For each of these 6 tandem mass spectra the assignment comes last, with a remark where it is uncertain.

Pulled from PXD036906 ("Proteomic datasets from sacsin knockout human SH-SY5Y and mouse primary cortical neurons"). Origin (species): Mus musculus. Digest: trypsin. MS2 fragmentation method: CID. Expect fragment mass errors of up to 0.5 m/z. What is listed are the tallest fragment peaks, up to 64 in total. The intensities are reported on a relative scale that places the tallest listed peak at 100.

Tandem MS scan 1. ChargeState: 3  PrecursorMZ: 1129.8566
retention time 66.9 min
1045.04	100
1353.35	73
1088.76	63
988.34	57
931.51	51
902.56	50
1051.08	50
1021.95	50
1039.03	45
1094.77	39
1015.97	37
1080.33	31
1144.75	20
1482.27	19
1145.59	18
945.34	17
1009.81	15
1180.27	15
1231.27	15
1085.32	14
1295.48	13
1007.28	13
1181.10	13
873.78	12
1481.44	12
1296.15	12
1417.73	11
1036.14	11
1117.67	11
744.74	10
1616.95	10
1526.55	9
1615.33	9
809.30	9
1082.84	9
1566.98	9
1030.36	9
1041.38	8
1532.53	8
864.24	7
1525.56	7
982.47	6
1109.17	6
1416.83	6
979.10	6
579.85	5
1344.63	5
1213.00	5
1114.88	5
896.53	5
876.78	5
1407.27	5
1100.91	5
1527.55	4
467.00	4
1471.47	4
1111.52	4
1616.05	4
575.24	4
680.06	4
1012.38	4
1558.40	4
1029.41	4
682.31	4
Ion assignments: 682.31 is y(6), 1525.56 is y(14), 575.24 is b(3) +(tmt)-SEE, 467.00 is b(4)^2+ +K(tmt), 1029.41 is b(5) +P, 579.85 is b(6)^2+ +E, 680.06 is b(8)^2+ +TV, 744.74 is b(9)^2+ +E, 1616.95 is b(10) +E, 809.30 is b(10)^2+, 873.78 is b(11)^2+ +E, 1080.33 is b(15)^2+, 1144.75 is b(16)^2+ +E, 1180.27 is b(17)^2+ +A, 1295.48 is b(19)^2+ +TE, 902.56 is b(20)^3+ +D, 1416.83 is b(21)^2+ +Q, 1481.44 is b(22)^2+ +E, 1021.95 is b(23)^3+ +T
Assignment: (tmt)-SEEK(tmt)PETVEEEDRAAEATEDQETSMS isolated at M+2 (confident, 99%)
Molecular formula: C131[13C]8H223N33[15N]2O60S

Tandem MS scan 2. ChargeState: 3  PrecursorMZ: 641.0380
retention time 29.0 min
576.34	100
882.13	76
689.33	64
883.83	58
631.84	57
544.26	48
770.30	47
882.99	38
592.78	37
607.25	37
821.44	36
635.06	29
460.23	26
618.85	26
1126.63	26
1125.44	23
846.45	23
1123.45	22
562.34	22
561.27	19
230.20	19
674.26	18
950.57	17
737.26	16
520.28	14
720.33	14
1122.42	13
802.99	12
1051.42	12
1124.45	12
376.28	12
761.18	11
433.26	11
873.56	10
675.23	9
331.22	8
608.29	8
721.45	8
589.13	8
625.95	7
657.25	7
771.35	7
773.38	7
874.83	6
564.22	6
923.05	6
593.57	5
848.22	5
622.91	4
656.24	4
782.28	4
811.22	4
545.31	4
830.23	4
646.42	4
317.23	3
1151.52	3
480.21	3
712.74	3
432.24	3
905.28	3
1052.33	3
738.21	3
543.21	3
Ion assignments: 376.28 is y(1) +K(tmt), 544.26 is y(3) +PA, 770.30 is y(5) +PE, 564.22 is y(6)^2+ +K(tmt), 592.78 is y(7)^2+ +G, 657.25 is y(8)^2+ +E, 802.99 is y(10)^2+ +YQ, 317.23 is b(1) +(tmt)-S, 480.21 is b(2) +Y, 737.26 is b(4) +QE, 1151.52 is b(6) +GK(tmt), 576.34 is b(6)^2+, 689.33 is b(8)^2+ +PE, 773.38 is b(10)^2+ +PA, 656.24 is y(4)-17, 720.33 is b(4)-17, 635.06 is prec-18^3+, 545.31 is y(3) iso1, 738.21 is b(4) iso1, 771.35 is y(5) iso1
Assignment: (tmt)-SYQEGK(tmt)PEPAK(tmt) (confident, 99%)
Molecular formula: C78[13C]12H144N17[15N]3O25
Error: -0.2 ppm
Specificity: one end was not made by the enzyme

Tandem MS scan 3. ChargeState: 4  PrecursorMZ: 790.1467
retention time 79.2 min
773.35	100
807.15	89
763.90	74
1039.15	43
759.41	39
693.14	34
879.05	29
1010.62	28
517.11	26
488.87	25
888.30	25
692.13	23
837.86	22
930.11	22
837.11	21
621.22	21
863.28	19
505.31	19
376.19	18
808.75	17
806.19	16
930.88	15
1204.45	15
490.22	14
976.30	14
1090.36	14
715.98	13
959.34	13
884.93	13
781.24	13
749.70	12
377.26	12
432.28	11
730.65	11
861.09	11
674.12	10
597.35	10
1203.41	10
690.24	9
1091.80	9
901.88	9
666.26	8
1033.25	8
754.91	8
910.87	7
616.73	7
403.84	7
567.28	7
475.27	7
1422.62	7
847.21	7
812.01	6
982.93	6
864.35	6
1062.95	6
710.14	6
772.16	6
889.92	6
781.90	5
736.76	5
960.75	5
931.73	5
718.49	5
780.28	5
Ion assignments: 376.19 is y(1) +K(tmt), 505.31 is y(2) +E, 889.92 is y(14)^2+, 982.93 is y(16)^2+ +GE, 1062.95 is y(17)^2+ +C(cam), 1091.80 is y(18)^2+ +G, 693.14 is b(4), 806.19 is b(5) +I, 863.28 is b(6) +G, 432.28 is b(6)^2+, 976.30 is b(7) +L, 1033.25 is b(8) +G, 597.35 is b(9)^2+ +C(cam), 812.01 is b(14)^2+, 910.87 is b(16)^2+ +VV, 959.34 is b(7)-17, 901.88 is b(16)-18^2+, 861.09 is b(15)^2+ or y(13)^2+, 864.35 is b(6) iso1
Assignment: (tmt)-NFAMIGLGC(cam)GEGGEVVVTDM(cam)DTIEK(tmt) (unlikely, 30%)

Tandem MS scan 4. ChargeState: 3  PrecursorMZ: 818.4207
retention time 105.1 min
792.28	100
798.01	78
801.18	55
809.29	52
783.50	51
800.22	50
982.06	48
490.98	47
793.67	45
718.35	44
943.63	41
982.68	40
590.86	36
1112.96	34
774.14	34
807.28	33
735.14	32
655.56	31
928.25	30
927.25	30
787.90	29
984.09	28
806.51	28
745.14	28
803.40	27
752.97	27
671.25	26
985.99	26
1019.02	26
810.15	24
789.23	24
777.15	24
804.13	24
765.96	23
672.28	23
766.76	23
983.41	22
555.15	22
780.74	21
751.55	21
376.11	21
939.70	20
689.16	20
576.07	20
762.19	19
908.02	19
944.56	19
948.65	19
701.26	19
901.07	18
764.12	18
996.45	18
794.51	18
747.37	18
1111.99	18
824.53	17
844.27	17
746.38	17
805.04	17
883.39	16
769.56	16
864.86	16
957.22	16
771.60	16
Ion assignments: 490.98 is y(4), 701.26 is y(6) +PI, 927.25 is y(8) +PE, 671.25 is b(5), 996.45 is b(8) +PVE, 590.86 is b(10)^2+ +IA, 655.56 is b(11)^2+ +E, 735.14 is b(12)^2+ +C(cam), 982.06 is b(17)^2+, 1111.99 is b(19)^2+ +PY, 803.40 is b(14)-18^2+
Assignment: (tmt)-SLVAAPVEIAEC(cam)GPEPIPYPD (probable, 90%)
Molecular formula: C108[13C]4H174N23[15N]O35S
Error: +0.2 ppm
Specificity: one end was not made by the enzyme

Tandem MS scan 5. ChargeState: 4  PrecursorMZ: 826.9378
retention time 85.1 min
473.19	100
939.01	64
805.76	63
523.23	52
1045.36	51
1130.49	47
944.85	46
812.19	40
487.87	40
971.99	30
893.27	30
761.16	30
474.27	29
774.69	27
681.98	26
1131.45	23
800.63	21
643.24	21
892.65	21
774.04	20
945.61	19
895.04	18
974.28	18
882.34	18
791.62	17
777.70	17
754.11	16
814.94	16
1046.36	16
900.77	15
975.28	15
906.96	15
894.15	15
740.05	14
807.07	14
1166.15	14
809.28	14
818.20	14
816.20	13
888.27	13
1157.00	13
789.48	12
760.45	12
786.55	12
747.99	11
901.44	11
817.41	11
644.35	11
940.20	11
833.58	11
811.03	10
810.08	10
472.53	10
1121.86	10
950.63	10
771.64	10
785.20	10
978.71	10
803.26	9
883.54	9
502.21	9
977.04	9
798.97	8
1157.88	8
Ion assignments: 643.24 is y(4), 893.27 is y(15)^2+, 971.99 is y(17)^2+ +GT, 761.16 is b(14)^2+, 809.28 is b(15)^2+ +P, 473.19 is y(2) or b(3), 487.87 is y(7)^2+ or b(8)^2+, 523.23 is y(8)^2+ or b(9)^2+, 974.28 is b(8) or y(7), 1045.36 is y(8) or b(9), 1130.49 is y(20)^2+ or b(21)^2+, 1166.15 is y(21)^2+ or b(22)^2+, 644.35 is y(4) iso1
Assignment: (tmt)-ATAAPGYIAPGYGTPYGYSTAAPAYGLPK(tmt) (likely, 80%)

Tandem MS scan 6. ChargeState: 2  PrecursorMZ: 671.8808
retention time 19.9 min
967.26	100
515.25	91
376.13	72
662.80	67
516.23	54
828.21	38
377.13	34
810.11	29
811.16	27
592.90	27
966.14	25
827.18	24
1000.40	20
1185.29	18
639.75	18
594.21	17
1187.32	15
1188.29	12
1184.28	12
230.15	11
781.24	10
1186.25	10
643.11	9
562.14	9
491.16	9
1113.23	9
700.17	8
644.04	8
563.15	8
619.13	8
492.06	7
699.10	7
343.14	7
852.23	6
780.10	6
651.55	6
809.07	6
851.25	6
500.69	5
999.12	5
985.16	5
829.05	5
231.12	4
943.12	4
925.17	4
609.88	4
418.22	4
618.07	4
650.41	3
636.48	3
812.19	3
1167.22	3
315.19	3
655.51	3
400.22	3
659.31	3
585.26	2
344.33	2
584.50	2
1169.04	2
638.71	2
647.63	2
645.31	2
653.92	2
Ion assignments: 376.13 is y(1) +K(tmt), 491.16 is y(2) +D, 562.14 is y(3) +A, 699.10 is y(4) +H, 827.18 is y(5) +Q, 343.14 is b(1) +(tmt)-L, 400.22 is b(2) +G, 515.25 is b(3) +D, 643.11 is b(4) +Q, 780.10 is b(5) +H, 851.25 is b(6) +A, 966.14 is b(7) +D, 810.11 is y(5)-17, 315.19 is a(1)
Assignment: (tmt)-LGDQHADK(tmt) isolated at M+1 (confident, 99%)
Molecular formula: C52[13C]8H98N14[15N]2O18